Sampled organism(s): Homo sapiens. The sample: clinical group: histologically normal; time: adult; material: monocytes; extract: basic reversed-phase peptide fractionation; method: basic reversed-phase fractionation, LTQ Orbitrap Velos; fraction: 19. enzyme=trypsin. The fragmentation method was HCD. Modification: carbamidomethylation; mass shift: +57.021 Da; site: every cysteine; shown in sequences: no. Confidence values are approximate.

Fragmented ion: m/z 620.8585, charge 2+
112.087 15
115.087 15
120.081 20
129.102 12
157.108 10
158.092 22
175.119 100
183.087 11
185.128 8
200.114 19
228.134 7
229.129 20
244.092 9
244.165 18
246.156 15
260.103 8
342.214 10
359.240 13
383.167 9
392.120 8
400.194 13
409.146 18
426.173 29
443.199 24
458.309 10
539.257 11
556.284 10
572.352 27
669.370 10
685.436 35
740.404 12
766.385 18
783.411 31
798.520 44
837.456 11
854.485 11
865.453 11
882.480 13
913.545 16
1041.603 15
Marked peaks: immonium R-NH3 (112.09), y1-H2O+ (157.11), y1-NH3+ (158.09), y1+ (175.12), int. LA (185.13), b1+ (200.11), int. LN (228.13), y2-NH3+ (229.13), int. QD (244.09), y2+ (246.16), y3-NH3+ (342.21), y3+ (359.24), b3-NH3+ (426.17), b3+ (443.20), y4+ (458.31), b4-NH3+ (539.26), b4+ (556.28), y5+ (572.35), b5+ (669.37), y6+ (685.44), b6-NH3+ (766.39), b6+ (783.41), y7+ (798.52), a7+ (854.49), b7-NH3+ (865.45), b7+ (882.48), y8+ (913.55), y9+ (1041.60)
Possible identities:
1. [+43.0058]-RQDLLNVLAR [0.99]
Molecular formula: C52H93N19O16
Calculated monoisotopic mass: 1239.7048 Da
Precursor error: -1.9 ppm
From protein: PAT complex subunit CCDC47 (CCDC47, Q96A33)
Observed mass: 1239.702 Da
Residues the ladder does not order: none